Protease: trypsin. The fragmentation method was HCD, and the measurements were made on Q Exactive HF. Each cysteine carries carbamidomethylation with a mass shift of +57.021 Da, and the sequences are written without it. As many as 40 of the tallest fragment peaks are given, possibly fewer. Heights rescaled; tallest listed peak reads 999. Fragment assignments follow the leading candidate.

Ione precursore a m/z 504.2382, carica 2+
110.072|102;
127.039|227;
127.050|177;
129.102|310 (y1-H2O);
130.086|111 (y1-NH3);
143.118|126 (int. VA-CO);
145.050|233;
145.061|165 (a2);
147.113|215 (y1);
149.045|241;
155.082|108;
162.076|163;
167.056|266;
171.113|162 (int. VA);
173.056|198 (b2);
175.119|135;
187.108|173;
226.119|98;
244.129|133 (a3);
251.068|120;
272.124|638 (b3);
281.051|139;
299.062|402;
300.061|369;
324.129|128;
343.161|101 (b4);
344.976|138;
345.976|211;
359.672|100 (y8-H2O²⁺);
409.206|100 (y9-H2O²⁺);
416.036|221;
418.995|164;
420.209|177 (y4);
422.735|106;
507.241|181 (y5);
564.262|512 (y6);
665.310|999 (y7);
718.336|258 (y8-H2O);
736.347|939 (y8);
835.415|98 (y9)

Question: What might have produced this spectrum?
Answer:
  GDVATGSGSEK | 99%

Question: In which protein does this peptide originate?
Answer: Gamma-interferon-inducible lysosomal thiol reductase (CFC21_061948, A0A9R1GVB1, Triticum aestivum), residues 27 to 37.

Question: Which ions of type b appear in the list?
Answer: b2, b3 and b4.

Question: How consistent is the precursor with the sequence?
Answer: The calculated m/z comes out at 504.2356, for an error of +5.1 ppm.

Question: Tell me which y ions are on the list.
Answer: y1, y4, y5, y6, y7, y8 and y9.